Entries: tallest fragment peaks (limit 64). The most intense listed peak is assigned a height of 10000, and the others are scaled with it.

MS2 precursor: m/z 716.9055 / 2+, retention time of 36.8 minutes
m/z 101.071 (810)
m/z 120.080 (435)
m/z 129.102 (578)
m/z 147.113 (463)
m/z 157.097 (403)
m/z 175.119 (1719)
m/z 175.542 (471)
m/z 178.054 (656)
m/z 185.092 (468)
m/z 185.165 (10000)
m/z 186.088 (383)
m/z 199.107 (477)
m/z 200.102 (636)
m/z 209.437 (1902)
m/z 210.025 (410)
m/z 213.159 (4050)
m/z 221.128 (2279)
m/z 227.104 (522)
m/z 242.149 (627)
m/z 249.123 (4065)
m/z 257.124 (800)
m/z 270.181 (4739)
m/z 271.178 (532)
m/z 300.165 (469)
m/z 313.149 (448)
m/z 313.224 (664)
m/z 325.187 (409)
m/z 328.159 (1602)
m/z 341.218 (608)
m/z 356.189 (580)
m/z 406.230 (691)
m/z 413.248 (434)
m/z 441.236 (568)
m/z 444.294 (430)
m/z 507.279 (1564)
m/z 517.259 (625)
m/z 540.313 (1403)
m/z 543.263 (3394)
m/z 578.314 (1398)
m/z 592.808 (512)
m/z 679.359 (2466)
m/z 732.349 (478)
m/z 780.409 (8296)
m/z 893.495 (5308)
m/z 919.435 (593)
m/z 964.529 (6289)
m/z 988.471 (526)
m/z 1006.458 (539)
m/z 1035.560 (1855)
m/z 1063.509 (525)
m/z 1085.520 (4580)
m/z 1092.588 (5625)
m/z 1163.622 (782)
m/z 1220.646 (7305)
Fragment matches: y1 +K = 147.113 | y4 +STA = 406.230 | y5 +T = 507.279 | y6 +A = 578.314 | y7 +T = 679.359 | y8 +T = 780.409 | y9 +I = 893.495 | y10 +A = 964.529 | y11 +A = 1035.560 | y12 +G = 1092.588 | y13 +A = 1163.622 | y14 +G = 1220.646 | b2 +VL = 213.159 | b3 +G = 270.181 | b4 +A = 341.218 | b7 +GAA = 540.313 | y1-H2O = 129.102 | a2 = 185.165 | a4 = 313.224 | int GAG = 186.088 | int AGA = 200.102 | int LGA = 242.149 | int GAGA = 257.124
First choice: VLGAGAAITTATSTAK
P(correct): 0.99
Molecular formula: C61H109N17O22; Mass error: +2.2 ppm; Bond coverage: 12 of 15; Residues whose order the peaks leave open: V1-L2, S13-A15

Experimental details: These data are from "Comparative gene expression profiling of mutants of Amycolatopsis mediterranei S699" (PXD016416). The sample was prepared from Amycolatopsis mediterranei S699. Enzymatic digestion was performed using trypsin. The spectra were recorded on Q Exactive.